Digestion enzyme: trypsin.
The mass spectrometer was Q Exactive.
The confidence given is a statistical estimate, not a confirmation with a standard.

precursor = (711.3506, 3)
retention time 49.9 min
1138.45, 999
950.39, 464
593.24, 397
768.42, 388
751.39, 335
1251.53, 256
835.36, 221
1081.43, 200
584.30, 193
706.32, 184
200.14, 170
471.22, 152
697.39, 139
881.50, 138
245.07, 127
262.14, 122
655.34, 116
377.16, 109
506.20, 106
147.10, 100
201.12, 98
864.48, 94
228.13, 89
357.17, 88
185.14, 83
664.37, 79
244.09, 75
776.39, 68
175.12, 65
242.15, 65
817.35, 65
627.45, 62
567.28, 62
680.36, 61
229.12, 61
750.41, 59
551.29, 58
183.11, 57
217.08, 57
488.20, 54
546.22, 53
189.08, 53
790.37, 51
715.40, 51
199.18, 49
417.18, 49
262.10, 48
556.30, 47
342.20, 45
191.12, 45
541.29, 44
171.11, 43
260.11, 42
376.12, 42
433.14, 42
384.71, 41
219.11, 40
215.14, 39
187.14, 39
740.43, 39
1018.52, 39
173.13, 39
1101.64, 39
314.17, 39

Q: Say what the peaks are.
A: 262.14: y2 +DK; 377.16: y3 +D; 506.20: y4 +E; 593.24: y5 +S; 706.32: y6 +L; 835.36: y7 +E; 950.39: y8 +D; 1081.43: y9 +M; 1138.45: y10 +G; 1251.53: y11 +L; 228.13: b2 +NL; 471.22: b4 +QD; 584.30: b5 +I; 697.39: b6 +I; 768.42: b7 +A; 881.50: b8 +I; 488.20: y4-H2O; 817.35: y7-H2O; 567.28: b5-NH3; 680.36: b6-NH3; 750.41: b7-H2O; 751.39: b7-NH3; 864.48: b8-NH3; 200.14: a2; 556.30: a5; 740.43: a7; 171.11: LG internal; 173.13: LS-CO internal; 183.11: LS-H2O internal; 201.12: LS internal; 217.08: SE internal; 229.12: DI internal; 242.15: LQ internal; 244.09: QD internal; 245.07: DE internal; 342.20: DII internal; 357.17: LQD internal; 376.12: MDE internal; 417.18: LGMD internal; 433.14: GMDE internal

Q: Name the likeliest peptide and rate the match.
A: NLQDIIAILGMDELSEDDK (prob. 99%)

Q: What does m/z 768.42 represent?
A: m/z 768.42, ion b7, the first 7 residues (NLQDIIA), charge 1+.

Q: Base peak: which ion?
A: The peak at m/z 1138.45 is the ion y10, which here means the last 10 residues (GMDELSEDDK), charge 1+.

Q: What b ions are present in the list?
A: b2, b4, b5, b6, b7 and b8.

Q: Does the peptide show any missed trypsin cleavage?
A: Zero.